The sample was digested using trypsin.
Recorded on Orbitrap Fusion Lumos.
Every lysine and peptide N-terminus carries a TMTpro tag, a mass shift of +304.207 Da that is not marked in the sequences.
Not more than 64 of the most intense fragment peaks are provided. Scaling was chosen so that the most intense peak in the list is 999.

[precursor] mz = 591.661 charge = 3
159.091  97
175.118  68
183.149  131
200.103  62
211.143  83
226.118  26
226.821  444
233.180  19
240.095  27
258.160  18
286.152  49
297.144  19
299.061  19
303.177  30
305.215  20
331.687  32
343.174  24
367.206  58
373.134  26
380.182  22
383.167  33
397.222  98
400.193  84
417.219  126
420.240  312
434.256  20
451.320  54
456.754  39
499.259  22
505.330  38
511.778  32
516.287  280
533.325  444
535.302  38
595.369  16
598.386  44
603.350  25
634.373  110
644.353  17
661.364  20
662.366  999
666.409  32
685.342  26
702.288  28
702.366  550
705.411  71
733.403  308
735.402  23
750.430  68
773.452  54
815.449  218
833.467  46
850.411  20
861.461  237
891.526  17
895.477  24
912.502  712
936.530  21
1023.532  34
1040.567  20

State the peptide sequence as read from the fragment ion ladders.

With m/z 591.661 and charge 3+, the precursor has a neutral mass of 1771.961 Da.

y ions: C-terminus first, starting mass water plus a proton (19.018):
y1 175.118: +156.100 = R
y2 303.177: +128.059 = Q
y3 417.219: +114.042 = N
y4 516.287: +99.068 = V
y5 702.366: +186.079 = W
y6 815.449: +113.083 = L/I
y7 912.502: +97.053 = P
y8 1040.567: +128.065 = Q
Subtract the last y ion from the whole peptide (MH+): 732.40 = an unresolved gap

Beginning at a proton (1.007), read the b ions from the N-terminus:
b1 420.240: +419.233 = D with the terminal +304.21
b2 533.325: +113.085 = L/I
b3 662.366: +129.041 = E
b4 733.403: +71.037 = A
b5 861.461: +128.058 = Q

So the match is DLEAQPLWVNQR, and its mass works out to 1771.954 Da. The ladders do not distinguish L from I.

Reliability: 99%
Assigned peaks: 662.366 b3+; 912.502 y7+; 702.366 y5+; 533.325 b2+; 420.240 b1+; 733.403 b4+; 516.287 y4+; 861.461 b5+; 815.449 y6+; 183.149 internal-PL-CO; 417.219 y3+; 634.373 a3+; 397.222 internal-PLW; 159.091 immonium W; 400.193 y3-NH3+; 211.143 internal-PL; 705.411 a4+; 175.118 y1+; 200.103 internal-AQ; 286.152 y2-NH3+; 833.467 a5+; 456.754 y7++; 505.330 a2+; 1023.532 y8-NH3+; 303.177 y2+; 226.118 internal-QP; 685.342 y5-NH3+; 895.477 y7-NH3+; 343.174 y5-NH3++; 499.259 y4-NH3+; 1040.567 y8+; 305.215 intact tag; 644.353 b3-H2O+